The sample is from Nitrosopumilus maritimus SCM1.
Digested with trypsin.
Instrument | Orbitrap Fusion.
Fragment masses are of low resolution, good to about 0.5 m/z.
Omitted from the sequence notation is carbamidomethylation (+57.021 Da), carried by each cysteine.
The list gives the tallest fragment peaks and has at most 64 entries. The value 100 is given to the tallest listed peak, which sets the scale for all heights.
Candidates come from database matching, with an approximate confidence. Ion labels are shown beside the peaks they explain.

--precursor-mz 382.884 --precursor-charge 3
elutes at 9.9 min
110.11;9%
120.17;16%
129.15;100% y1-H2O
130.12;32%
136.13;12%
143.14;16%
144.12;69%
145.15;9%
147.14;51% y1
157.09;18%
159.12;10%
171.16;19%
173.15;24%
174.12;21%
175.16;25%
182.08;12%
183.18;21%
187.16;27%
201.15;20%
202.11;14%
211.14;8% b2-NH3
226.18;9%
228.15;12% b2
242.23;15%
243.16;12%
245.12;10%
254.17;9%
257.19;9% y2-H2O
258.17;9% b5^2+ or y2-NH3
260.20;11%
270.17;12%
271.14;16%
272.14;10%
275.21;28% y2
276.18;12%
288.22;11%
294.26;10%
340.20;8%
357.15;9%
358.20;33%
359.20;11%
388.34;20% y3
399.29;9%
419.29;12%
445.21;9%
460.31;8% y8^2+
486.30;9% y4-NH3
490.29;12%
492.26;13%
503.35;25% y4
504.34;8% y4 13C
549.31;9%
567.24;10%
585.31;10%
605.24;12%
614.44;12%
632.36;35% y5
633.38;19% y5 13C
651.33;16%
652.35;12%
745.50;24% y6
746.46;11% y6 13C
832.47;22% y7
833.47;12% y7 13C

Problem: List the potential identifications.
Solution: INSSLEDLKK 0.99

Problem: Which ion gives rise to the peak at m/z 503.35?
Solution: For m/z 503.35, the assignment is y4: the last 4 residues (DLKK), charge 1+.

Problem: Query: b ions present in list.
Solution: b2.

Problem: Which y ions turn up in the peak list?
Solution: y1, y2, y3, y4, y5, y6, y7 and y8.

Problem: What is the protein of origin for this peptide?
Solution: Argininosuccinate lyase (argH, A9A331), residues 470 to 479.